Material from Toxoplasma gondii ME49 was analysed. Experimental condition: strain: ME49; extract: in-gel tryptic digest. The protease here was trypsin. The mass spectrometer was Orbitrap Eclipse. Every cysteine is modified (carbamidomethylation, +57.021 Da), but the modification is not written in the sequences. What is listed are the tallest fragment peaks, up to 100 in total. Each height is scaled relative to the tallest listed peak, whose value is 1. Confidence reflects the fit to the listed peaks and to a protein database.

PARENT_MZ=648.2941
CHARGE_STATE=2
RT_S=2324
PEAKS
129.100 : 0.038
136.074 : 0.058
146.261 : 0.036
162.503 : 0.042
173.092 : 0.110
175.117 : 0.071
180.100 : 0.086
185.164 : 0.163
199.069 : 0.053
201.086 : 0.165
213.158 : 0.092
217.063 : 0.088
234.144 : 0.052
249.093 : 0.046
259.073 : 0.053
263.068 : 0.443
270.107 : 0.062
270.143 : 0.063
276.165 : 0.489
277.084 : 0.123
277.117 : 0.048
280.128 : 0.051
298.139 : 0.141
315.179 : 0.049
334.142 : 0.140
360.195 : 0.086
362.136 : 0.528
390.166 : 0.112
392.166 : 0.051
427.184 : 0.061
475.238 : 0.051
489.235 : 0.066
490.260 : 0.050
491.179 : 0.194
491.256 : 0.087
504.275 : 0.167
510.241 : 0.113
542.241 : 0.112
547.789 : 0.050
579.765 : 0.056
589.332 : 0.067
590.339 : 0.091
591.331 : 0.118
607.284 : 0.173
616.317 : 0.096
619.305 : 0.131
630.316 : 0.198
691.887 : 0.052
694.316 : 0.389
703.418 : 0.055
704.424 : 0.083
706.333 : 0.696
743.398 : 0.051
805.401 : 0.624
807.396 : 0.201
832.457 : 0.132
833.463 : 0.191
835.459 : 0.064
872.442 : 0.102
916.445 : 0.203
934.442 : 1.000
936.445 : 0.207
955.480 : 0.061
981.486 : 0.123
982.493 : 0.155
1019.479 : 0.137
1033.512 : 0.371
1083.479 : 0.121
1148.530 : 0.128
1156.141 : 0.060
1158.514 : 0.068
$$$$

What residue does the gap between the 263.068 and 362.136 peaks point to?
The step is 99.068; valine (V) has residue mass 99.068 and matches it.

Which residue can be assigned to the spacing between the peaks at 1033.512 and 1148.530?
The gap equals 115.018 and corresponds to aspartate (D), which has a residue mass of 115.027.

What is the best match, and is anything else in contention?
1. M[Oxidation]DVEVSDIDTR	very high, 99%

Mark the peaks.
175.12	y1
276.17	y2
504.28	y4
619.31	y5
706.33	y6
805.40	y7
934.44	y8
1033.51	y9
1148.53	y10
263.07	b2
362.14	b3
491.18	b4
199.07	b2-CH4SO
298.14	b3-CH4SO
427.18	b4-CH4SO
334.14	a3

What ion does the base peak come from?
m/z 934.442 is assigned as y8, that is, the last 8 residues (EVSDIDTR), charge 1+.

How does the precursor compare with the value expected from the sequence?
Taking 648.2928 as the calculated m/z, the error equals +2.0 ppm.

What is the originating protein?
Microtubule-binding protein (TGME49_249990, A0A125YQ73), residues 285 to 295.

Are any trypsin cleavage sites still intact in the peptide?
The peptide contains none.